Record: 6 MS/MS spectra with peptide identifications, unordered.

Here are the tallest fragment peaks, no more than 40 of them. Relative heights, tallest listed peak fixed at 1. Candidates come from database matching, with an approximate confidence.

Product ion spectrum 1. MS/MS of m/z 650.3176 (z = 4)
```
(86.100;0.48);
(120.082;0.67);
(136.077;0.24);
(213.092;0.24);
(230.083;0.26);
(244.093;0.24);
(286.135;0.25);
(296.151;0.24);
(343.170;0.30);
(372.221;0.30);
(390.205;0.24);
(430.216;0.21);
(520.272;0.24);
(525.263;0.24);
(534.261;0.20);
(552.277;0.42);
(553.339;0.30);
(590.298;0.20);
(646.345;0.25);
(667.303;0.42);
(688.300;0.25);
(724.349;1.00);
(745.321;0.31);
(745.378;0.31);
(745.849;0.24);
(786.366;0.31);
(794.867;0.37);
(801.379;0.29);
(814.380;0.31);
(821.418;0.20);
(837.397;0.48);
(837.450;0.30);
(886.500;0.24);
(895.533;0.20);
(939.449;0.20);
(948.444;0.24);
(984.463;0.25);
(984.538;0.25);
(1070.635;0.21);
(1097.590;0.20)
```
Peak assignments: 552.277 is y(4) | 837.397 is y(7) +LGD | 984.463 is y(8) +F | 390.205 is b(3) +LFE | 667.303 is b(6) +YGG | 814.380 is b(7) +F | 534.261 is y(4)-18 | 120.082 is Imm-F | 136.077 is Imm-Y
Leading candidate: LFEYGGFPPESNYLFLGDYVDR [90%]
Mass error: +11.5 ppm; Explained intensity: 27%; Measured neutral mass: 2597.241 Da; Residues whose order the peaks leave open: L1-E3, Y4-G6, P8-L14, L16-D18, Y19-R22

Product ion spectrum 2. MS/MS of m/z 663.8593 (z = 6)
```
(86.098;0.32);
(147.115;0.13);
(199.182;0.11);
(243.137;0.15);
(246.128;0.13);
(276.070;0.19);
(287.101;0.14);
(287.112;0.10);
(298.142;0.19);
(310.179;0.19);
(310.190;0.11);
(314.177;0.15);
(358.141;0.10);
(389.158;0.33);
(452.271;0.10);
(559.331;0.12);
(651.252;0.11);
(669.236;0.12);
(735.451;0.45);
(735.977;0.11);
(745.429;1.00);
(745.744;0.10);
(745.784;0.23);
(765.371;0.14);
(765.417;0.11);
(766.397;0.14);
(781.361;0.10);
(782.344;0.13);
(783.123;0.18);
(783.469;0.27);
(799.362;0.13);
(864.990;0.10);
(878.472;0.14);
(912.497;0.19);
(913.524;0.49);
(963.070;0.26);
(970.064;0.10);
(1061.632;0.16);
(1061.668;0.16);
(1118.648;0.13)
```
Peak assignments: 147.115 is y(1) +K | 310.179 is y(2) +Y | 765.417 is y(6) | 735.451 is y(12)^2 | 970.064 is y(16)^2 | 745.429 is y(19)^3 +PPT | 783.123 is y(20)^3 +L | 912.497 is y(23)^3 +DC(cam)I | 287.101 is b(3) +DGN | 358.141 is b(4) +A | 799.362 is b(9)-18 | 86.098 is Imm-L/I
Leading candidate: DGNASGTTLLEALDC(cam)ILPPTRPTDKPLRLPLQDVYK [90%]
Mass error: +4.8 ppm; Explained intensity: 40%; Measured neutral mass: 3977.112 Da; Residues whose order the peaks leave open: D1-N3, S5-L13, D14-I16, P18-T20, R21-D24, K25-P30, L31-V34

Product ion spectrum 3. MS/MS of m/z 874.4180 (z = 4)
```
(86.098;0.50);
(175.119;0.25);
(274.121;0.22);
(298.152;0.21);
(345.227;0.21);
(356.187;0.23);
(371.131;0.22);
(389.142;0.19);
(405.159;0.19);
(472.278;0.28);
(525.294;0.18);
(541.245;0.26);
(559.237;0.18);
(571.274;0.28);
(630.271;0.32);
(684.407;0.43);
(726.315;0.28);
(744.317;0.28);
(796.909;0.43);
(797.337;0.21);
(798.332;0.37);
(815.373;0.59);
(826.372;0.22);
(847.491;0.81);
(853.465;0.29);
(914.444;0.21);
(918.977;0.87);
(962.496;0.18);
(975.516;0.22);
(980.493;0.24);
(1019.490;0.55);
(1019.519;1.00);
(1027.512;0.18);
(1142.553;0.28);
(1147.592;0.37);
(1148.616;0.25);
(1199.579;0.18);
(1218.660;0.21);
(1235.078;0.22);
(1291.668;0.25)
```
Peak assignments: 175.119 is y(1) +R | 345.227 is y(3) +AV | 684.407 is y(6) +PLE | 962.496 is y(8) +DY | 1019.519 is y(9) +G | 1147.592 is y(10) +K | 1218.660 is y(11) +A | 796.909 is y(15)^2 | 918.977 is y(17)^2 +ML | 975.516 is y(18)^2 +I | 559.237 is b(6) | 630.271 is b(7) +A | 744.317 is b(8) +N | 815.373 is b(9) +A | 914.444 is b(10) +V | 1027.512 is b(11) +L | 1142.553 is b(12) +D | 1199.579 is b(13) +G | 726.315 is b(8)-18 | 797.337 is b(9)-18 | 798.332 is b(9)-17 | 274.121 is C(cam)I internal | 86.098 is Imm-L/I
Leading candidate: AEGSDVANAVLDGADC(cam)IMLSGETAKGDYPLEAVR [90%]
Mass error: +2.5 ppm; Explained intensity: 62%; Measured neutral mass: 3493.643 Da; Residues whose order the peaks leave open: A1-V6, A14-C16, M18-L19, S20-T23, D27-Y28, P29-E31, A32-V33

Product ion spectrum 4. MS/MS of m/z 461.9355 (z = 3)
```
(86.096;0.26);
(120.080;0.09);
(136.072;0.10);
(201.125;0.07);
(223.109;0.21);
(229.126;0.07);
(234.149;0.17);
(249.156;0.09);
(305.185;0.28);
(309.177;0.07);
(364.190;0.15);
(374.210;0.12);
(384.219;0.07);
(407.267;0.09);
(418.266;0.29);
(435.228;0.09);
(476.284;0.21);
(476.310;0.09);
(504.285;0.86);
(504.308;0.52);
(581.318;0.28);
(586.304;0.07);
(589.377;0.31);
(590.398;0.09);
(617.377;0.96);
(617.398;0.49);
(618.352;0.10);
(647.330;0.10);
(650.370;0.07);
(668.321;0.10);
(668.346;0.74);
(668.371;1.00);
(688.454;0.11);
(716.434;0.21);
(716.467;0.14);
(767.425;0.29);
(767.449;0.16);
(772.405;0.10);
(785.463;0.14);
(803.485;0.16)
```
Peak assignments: 234.149 is y(2) +SK | 305.185 is y(3) +A | 418.266 is y(4) +I | 581.318 is y(5) +Y | 668.371 is y(6) +S | 767.425 is y(7) +V | 384.219 is y(7)^2 | 504.285 is b(4) | 617.377 is b(5) +L | 716.434 is b(6) +V | 803.485 is b(7) +S | 201.125 is y(4)-17^2 | 785.463 is b(7)-18 | 688.454 is a(6) | 86.096 is Imm-L/I | 120.080 is Imm-F
Leading candidate: RLSFLVSYIASK [99%]
Mass error: -5.4 ppm; Explained intensity: 55%; Measured neutral mass: 1382.785 Da; Residues whose order the peaks leave open: R1-F4, S11-K12

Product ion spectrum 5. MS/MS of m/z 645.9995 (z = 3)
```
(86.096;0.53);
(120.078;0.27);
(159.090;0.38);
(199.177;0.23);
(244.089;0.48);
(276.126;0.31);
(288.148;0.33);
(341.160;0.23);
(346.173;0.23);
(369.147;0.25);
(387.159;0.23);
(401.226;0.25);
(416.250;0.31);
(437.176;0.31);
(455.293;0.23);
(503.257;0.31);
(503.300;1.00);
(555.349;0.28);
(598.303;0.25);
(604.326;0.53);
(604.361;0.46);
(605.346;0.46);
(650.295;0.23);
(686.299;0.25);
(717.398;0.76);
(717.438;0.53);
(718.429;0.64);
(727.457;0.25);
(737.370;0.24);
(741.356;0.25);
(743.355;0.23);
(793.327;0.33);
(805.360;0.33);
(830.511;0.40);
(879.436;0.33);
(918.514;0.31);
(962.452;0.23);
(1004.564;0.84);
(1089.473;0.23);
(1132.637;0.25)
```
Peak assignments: 503.300 is y(5) | 717.438 is y(7) +LT | 830.511 is y(8) +L | 1004.564 is y(10) +SS | 1132.637 is y(11) +Q | 244.089 is b(2) +DQ | 1089.473 is b(10)-17 | 86.096 is Imm-L/I | 120.078 is Imm-F | 159.090 is Imm-W
Leading candidate: DQLGGWFQSSLLTSVAAR [90%]
Mass error: -4.3 ppm; Explained intensity: 34%; Measured neutral mass: 1934.977 Da; Residues whose order the peaks leave open: D1-Q2, L3-F7, L12-T13, S14-R18

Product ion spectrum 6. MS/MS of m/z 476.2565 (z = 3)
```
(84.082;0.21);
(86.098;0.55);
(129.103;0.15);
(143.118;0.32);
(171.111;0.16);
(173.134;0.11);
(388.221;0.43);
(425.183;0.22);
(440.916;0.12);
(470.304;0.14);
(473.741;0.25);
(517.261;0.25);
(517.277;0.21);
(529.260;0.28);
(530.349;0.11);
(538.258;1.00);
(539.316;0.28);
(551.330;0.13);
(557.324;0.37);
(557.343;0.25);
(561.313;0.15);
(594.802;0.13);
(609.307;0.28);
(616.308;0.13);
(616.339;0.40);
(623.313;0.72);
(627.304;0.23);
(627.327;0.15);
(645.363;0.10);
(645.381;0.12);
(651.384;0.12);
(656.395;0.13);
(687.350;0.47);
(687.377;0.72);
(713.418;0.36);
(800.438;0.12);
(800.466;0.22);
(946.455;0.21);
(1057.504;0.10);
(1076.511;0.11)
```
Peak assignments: 388.221 is y(4) | 517.261 is y(5) +E | 616.339 is y(6) +V | 687.377 is y(7) +A | 800.438 is y(8) +I | 627.304 is b(8) | 129.103 is y(1)-18 | 425.183 is b(6)-18 | 538.258 is b(7)-18 | 609.307 is b(8)-18 | 84.082 is Imm-K-17 | 86.098 is Imm-L/I
Leading candidate: EAGAGGLAIAVEGPSK [90%]
Mass error: +0.9 ppm; Explained intensity: 43%; Measured neutral mass: 1425.748 Da; Residues whose order the peaks leave open: E1-A8, G13-K16

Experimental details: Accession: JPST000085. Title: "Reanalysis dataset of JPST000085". Taxon: Homo sapiens. Digestion enzyme: trypsin. Instrument = TripleTOF 5600.